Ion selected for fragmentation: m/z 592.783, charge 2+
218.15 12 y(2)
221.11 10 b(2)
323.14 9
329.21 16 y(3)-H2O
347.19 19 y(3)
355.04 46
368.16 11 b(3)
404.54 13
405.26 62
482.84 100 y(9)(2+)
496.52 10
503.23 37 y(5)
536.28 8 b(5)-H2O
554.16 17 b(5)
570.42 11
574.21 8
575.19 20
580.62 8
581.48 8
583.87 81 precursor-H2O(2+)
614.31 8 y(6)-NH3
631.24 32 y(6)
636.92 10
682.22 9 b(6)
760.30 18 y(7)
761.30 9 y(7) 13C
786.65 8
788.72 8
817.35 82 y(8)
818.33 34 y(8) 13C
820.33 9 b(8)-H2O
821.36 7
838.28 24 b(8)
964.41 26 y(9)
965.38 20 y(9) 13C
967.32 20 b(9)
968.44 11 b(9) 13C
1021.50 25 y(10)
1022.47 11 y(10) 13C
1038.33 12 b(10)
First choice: YGFGEQGVEAK
P(correct): 0.99
PTMs: none
Molecular formula: C53H77N13O18
Monoisotopic mass: 1183.5510 Da
Intensity explained: 74%
Backbone bonds with an ion: 9 of 10
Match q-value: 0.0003
Protein match: peptidylprolyl isomerase (KP509_39G059500, A0A8T2Q1T4)
Measured neutral mass: 1183.551 Da

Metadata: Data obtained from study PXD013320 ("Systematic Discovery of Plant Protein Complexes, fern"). Sample origin: Ceratopteris richardii. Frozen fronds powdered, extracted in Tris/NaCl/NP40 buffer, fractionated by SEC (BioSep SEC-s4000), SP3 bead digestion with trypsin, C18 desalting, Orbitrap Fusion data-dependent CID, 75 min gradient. enzyme=trypsin. MS used: Orbitrap Fusion. MS2 resolution: low (0.5 m/z tolerance).